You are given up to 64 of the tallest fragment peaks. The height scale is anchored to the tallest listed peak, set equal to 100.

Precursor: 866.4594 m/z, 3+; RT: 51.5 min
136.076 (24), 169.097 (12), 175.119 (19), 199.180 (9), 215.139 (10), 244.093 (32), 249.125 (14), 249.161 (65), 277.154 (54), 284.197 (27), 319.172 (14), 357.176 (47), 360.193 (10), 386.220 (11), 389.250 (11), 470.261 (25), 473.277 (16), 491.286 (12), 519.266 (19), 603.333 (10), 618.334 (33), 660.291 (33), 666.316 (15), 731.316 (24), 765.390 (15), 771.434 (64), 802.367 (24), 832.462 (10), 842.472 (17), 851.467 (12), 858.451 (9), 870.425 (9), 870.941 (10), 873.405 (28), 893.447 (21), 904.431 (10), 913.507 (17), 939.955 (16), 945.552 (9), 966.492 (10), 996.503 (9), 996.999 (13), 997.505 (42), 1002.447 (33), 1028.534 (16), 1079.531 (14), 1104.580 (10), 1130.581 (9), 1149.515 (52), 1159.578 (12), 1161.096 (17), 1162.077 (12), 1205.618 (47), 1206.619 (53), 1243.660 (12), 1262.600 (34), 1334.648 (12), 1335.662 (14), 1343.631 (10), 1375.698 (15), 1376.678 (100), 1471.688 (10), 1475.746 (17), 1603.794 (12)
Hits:
1. IYITLPGVHQVPAESVQVNFTER - firm
Mods: none; Formula: C118H185N31O35; Calculated monoisotopic mass: 2596.3649 Da; Error: -3.3 ppm; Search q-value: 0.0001; Species: Bos taurus; Order not fixed by the main ion series: I1-Y2, P6-V8, P12-E14, S15-V16, N19-E22
Ions assigned: imm. Y at 136.076 | y1 at 175.119 | a2 at 249.161 | b2 at 277.154 | b4-H2O at 473.277 | b4 at 491.286 | int PGVHQ at 519.266 | int PGVHQV at 618.334 | y5 at 666.316 | y6 at 765.390 | y15 2+ at 870.941 | y7 at 893.447 | y18 2+ at 997.505 | y9 at 1079.531 | y20 2+ at 1104.580 | y21 2+ at 1161.096 | y11-NH3 at 1262.600 | y12 at 1376.678 | y13 at 1475.746 | y14 at 1603.794

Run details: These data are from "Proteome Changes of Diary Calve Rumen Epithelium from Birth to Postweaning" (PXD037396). The sample was prepared from Bos taurus. Sample details: strain: Holstein; material: rumen epithelium. Protein cleavage by trypsin. Fragmentation: HCD; instrument: Q Exactive HF.